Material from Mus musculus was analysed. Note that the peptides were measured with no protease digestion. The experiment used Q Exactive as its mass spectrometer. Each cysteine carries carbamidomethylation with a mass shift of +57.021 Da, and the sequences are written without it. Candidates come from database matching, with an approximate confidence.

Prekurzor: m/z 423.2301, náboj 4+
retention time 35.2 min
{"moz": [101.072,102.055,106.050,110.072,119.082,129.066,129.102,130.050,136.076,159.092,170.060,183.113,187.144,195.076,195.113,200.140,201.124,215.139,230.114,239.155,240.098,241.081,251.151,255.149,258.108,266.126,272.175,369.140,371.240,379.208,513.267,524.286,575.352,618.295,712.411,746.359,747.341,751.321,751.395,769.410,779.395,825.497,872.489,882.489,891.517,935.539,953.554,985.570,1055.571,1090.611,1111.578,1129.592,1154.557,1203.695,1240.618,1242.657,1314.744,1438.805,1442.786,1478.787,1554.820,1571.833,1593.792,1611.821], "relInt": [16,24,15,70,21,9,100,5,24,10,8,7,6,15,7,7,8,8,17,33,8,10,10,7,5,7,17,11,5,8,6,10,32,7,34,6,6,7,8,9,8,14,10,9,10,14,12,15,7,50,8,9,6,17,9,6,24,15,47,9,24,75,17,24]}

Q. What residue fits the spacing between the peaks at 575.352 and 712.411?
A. Taking the difference yields 137.059, in agreement with histidine (H), residue mass 137.059.

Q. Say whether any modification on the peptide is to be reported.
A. Nope.

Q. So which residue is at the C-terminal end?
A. That is serine (S).

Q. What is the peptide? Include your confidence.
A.
- TQEQLHQLHSRLIS (confident, 99%)

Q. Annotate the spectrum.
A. 101.072 (imm. Q), 102.055 (imm. E), 106.050 (y1), 110.072 (imm. H), 201.124 (y2-H2O), 230.114 (b2), 240.098 (internal QE-H2O), 251.151 (internal LH), 258.108 (internal QE), 266.126 (internal HQ), 379.208 (internal QLH), 575.352 (y5), 712.411 (y6), 825.497 (y7), 935.539 (y8-H2O), 953.554 (y8), 1090.611 (y9), 1203.695 (y10), 1442.786 (y12-H2O), 1571.833 (y13-NH3)

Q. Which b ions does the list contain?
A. b2.

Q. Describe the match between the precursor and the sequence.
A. Using the theoretical m/z of 423.2312, one obtains an error of -2.7 ppm.